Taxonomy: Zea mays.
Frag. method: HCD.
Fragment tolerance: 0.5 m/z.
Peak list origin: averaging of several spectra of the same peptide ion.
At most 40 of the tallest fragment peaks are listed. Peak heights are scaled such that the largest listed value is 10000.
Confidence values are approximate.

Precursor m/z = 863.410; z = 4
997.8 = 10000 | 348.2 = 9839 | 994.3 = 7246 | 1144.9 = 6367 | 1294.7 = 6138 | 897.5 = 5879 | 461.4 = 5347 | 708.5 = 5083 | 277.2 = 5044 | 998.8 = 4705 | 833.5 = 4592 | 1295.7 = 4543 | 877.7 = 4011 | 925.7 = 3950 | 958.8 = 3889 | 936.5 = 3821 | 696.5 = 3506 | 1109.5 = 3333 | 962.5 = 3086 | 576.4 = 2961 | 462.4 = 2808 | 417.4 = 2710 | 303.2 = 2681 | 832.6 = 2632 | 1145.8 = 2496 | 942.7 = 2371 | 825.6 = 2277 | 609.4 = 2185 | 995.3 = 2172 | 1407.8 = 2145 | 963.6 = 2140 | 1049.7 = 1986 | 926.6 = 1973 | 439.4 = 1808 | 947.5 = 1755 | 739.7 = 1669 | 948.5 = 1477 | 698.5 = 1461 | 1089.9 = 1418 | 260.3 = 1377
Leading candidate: AIYIVSDGTGWTAEHSVNAALGQFEHC(cam)FVDR (99%)
Molecular formula: C153H224N42O48S
Share of listed intensity explained: 63%
Fragment annotation: 348.2 b3, 417.4 y6^2+, 461.4 b4, 696.5 y5, 825.6 y21^3+, 832.6 y14^2+, 833.5 y6, 897.5 y24^3+, 925.7 y16^2+, 942.7 b18-H2O^2+, 962.5 y7, 963.6 y7 iso1, 994.3 y17^2+, 997.8 y27^3+, 1049.7 y18-H2O^2+, 1089.9 y29^3+, 1109.5 y8, 1144.9 y20^2+, 1294.7 y10, 1295.7 y10 iso1, 1407.8 y11